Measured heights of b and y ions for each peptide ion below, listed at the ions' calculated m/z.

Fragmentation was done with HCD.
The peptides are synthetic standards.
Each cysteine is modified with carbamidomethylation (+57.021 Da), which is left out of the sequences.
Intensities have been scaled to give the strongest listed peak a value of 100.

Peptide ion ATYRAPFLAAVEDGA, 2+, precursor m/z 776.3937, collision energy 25
147.08   10 "y2", 262.10   13 "y3", 391.15   33 "y4", 460.75   7 "b8++", 490.21   19 "y5", 492.26   7 "b4", 496.27   59 "b9++", 531.79   100 "b10++",
561.25   13 "y6", 563.29   13 "b5", 581.32   29 "b11++", 632.29   10 "y7", 645.85   8 "b12++", 703.36   9 "b13++", 731.87   10 "b14++", 745.37   7 "y8",
807.41   17 "b7", 920.50   28 "b8", 989.49   5 "y10", 991.54   43 "b9", 1062.57   63 "b10", 1161.64   51 "b11", 1290.68   12 "b12"

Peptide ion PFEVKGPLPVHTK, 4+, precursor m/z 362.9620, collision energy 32
147.11   9 "y1", 193.11   9 "y3++", 245.13   56 "b2", 248.16   26 "y2", 264.50   11 "y7+++", 291.17   26 "y5++", 301.17   1 "b5++", 329.68   16 "b6++",
347.72   3 "y6++", 374.17   69 "b3", 378.21   13 "b7++", 385.22   62 "y3", 424.75   1 "y8++", 434.75   13 "b8++", 473.24   18 "b4", 483.28   1 "b9++",
484.29   20 "y4", 488.80   7 "y9++", 581.34   100 "y5", 601.33   5 "b5", 658.36   11 "b6", 694.42   15 "y6", 755.41   1 "b7", 791.48   3 "y7",
848.50   13 "y8", 868.49   3 "b8"

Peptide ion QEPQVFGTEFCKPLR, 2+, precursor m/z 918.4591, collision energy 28
175.12   4 "y1", 258.11   5 "b2", 355.16   3 "b3", 385.26   9 "y3", 483.22   1 "b4", 513.35   3 "y4", 582.29   3 "b5", 627.82   3 "y10++",
673.38   3 "y5", 677.35   3 "y11++", 729.36   2 "b6", 741.38   2 "y12++", 789.91   100 "y13++", 820.45   5 "y6", 854.43   3 "y14++", 887.43   2 "b8",
949.49   5 "y7", 1050.54   4 "y8", 1107.56   23 "y9", 1254.63   31 "y10", 1353.70   11 "y11", 1481.76   1 "y12", 1578.81   11 "y13"

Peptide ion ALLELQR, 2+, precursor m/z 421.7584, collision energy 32
175.12   37 "y1", 185.13   24 "b2", 298.21   2 "b3", 303.18   7 "y2", 416.26   35 "y3", 545.30   58 "y4", 658.39   100 "y5", 771.47   4 "y6"

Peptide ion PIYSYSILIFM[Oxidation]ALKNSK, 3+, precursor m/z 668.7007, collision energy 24
211.14   30 "b2", 374.21   5 "b3", 647.38   12 "y11++", 690.90   5 "y12++", 772.43   5 "y13++", 807.44   2 "y7", 815.95   15 "y14++", 897.48   100 "y15++",
954.02   12 "y16++", 954.51   18 "y8"

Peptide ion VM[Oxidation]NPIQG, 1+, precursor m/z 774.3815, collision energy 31
204.10   58 "y2", 247.11   52 "b2", 317.18   18 "y3", 361.15   82 "b3", 414.23   100 "y4", 458.21   41 "b4", 528.28   43 "y5", 571.29   20 "b5"

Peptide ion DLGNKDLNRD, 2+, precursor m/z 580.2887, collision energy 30
229.12   23 "b2", 286.14   8 "b3", 290.15   5 "y2", 380.70   11 "y6++", 404.19   14 "y3", 437.72   15 "y7++", 466.23   93 "y8++", 513.77   11 "b9++",
517.27   37 "y4", 522.78   100 "y9++", 528.28   10 "b5", 632.30   63 "y5", 643.30   13 "b6", 760.39   24 "y6", 874.44   12 "y7", 931.46   37 "y8"

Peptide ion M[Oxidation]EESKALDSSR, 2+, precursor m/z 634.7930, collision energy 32
175.12   22 "y1", 277.09   41 "b2", 349.18   62 "y3", 406.13   32 "b3", 432.23   14 "y8++", 464.21   25 "y4", 493.16   7 "b4", 496.75   18 "y9++",
561.28   15 "y10++", 577.29   52 "y5", 621.25   5 "b5", 648.33   100 "y6", 692.29   8 "b6", 776.43   28 "y7", 863.46   62 "y8", 920.40   18 "b8",
992.50   41 "y9", 1121.54   8 "y10"

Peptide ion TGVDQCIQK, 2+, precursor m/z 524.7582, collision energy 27
147.11   30 "y1", 159.08   49 "b2", 258.14   41 "b3", 275.17   21 "y2", 338.68   2 "y5++", 373.17   18 "b4", 388.26   9 "y3", 396.19   6 "y6++",
445.72   30 "y7++", 474.23   11 "y8++", 501.23   5 "b5", 548.29   22 "y4", 661.26   3 "b6", 676.34   25 "y5", 774.35   9 "b7", 791.37   100 "y6",
890.44   21 "y7", 902.40   4 "b8", 947.46   14 "y8"

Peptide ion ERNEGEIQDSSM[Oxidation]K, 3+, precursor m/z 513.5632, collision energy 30
147.11   2 "y1", 294.15   3 "y2", 356.15   3 "y6++", 358.15   5 "b6++", 381.18   5 "y3", 400.19   2 "b3", 412.69   5 "y7++", 414.70   2 "b7++",
468.21   15 "y4", 529.24   5 "b4", 583.24   35 "y5", 586.26   14 "b5", 711.30   22 "y6", 715.30   100 "b6", 824.38   4 "y7", 828.38   19 "b7"

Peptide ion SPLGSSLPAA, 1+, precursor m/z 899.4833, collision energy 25
258.14   18 "y3", 298.18   2 "b3", 355.20   10 "b4", 371.23   6 "y4", 442.23   10 "b5", 458.26   1 "y5", 529.26   13 "b6", 545.29   2 "y6",
602.31   2 "y7", 642.35   100 "b7", 715.40   2 "y8", 739.40   3 "b8", 810.44   10 "b9", 812.45   1 "y9"

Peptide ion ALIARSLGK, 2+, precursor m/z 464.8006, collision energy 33
147.11   9 "y1", 185.13   26 "b2", 204.13   15 "y2", 298.21   3 "b3", 316.20   1 "y6++", 317.22   2 "y3", 372.74   32 "y7++", 404.25   3 "y4",
429.28   23 "y8++", 525.35   3 "b5", 560.35   8 "y5", 612.38   6 "b6", 631.39   67 "y6", 725.47   9 "b7", 744.47   100 "y7", 782.49   11 "b8",
857.56   7 "y8"

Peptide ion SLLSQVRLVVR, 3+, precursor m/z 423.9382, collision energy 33
175.12   11 "y1", 201.12   10 "b2", 371.26   2 "y6++", 373.26   1 "y3", 435.29   3 "y7++", 478.80   33 "y8++", 486.34   3 "y4", 535.35   100 "y9++",
591.89   4 "y10++"